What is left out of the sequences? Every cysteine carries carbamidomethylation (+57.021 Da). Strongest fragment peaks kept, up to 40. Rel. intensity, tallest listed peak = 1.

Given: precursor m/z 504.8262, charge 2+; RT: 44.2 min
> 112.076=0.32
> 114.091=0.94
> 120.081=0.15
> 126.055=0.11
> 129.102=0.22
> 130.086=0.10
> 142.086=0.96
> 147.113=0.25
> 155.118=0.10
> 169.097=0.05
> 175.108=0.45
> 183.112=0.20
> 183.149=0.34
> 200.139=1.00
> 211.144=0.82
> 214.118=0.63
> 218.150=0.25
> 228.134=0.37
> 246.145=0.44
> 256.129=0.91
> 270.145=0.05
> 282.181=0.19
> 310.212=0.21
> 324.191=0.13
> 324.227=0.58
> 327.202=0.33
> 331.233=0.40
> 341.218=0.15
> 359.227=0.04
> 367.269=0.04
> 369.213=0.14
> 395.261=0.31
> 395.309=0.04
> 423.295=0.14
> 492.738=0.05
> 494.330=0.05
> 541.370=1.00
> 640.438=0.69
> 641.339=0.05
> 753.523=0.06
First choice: (ac)-VNIVPILAK (50%); or (ac)-VNIVPLIAK (50%)
Measured neutral mass: 1007.638 Da
Peak annotations (best match): y1 = 147.113 | y2 = 218.150 | y3 = 331.233 | y5 = 541.370 | y6 = 640.438 | y7 = 753.523 | b1 = 142.086 | b2 = 256.129 | b3 = 369.213 | y1-H2O = 129.102 | y1-NH3 = 130.086 | y2-H2O = 200.139 | a1 = 114.091 | a2 = 228.134 | a3 = 341.218 | internal PI-CO = 183.149 | internal PI = 211.144 | internal IVP = 310.212 | internal PIL = 324.227 | internal NIV = 327.202 | internal IVPI = 423.295

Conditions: Derived from Homo sapiens. Conditions of this sample: run type: fraction series; material: post-mortem brain tissue; clinical group: dementia; fraction: ERLIC fraction 04. enzyme=trypsin. MS2 fragmentation method: HCD.